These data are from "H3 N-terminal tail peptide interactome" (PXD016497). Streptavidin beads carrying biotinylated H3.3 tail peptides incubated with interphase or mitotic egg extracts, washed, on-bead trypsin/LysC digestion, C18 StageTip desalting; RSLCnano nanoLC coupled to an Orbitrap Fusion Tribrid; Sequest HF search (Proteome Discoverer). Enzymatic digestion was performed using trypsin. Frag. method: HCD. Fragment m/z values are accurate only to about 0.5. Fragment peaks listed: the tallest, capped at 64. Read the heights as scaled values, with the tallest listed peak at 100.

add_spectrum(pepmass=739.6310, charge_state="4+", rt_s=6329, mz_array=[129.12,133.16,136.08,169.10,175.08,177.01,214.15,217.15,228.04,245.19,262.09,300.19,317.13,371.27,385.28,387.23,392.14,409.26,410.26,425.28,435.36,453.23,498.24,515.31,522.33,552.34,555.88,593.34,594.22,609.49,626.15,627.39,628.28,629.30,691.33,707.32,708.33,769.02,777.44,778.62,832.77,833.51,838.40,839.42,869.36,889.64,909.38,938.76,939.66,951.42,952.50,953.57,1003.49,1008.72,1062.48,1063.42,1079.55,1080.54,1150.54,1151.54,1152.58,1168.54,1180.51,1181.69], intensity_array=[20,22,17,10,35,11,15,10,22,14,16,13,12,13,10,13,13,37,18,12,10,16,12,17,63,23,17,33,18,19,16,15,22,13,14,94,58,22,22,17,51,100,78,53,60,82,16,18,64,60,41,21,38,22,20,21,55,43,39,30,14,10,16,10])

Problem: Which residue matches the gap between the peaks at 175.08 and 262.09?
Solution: Taking the difference yields 87.01, in agreement with serine (S), residue mass 87.03.

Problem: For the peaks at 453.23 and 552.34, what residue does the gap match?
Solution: It works out to 99.11, which fits valine (V) (residue mass 99.07).

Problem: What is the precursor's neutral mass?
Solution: 2954.495 Da, where the mass equals 4 times (m/z − 1.00728).

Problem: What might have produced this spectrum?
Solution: LSDHVGMEPALKEEQIVQLMNAIFSR
ID confidence: very high

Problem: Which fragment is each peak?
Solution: 175.08 = y1; 262.09 = y2; 392.14 = y3-NH3; 409.26 = y3; 435.36 = b8++; 453.23 = b4; 522.33 = y4; 552.34 = b5; 555.88 = b15+++; 593.34 = y5; 707.32 = y6; 769.02 = b14++; 832.77 = b15++; 838.40 = y7; 869.36 = b8; 889.64 = b16++; 951.42 = y8; 952.50 = y8 M+1; 1003.49 = b18++; 1062.48 = y9-NH3; 1079.55 = y9; 1080.54 = y9 M+1; 1150.54 = b11; 1151.54 = b11 M+1

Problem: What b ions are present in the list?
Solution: b4, b5, b8, b11, b14, b15, b16 and b18.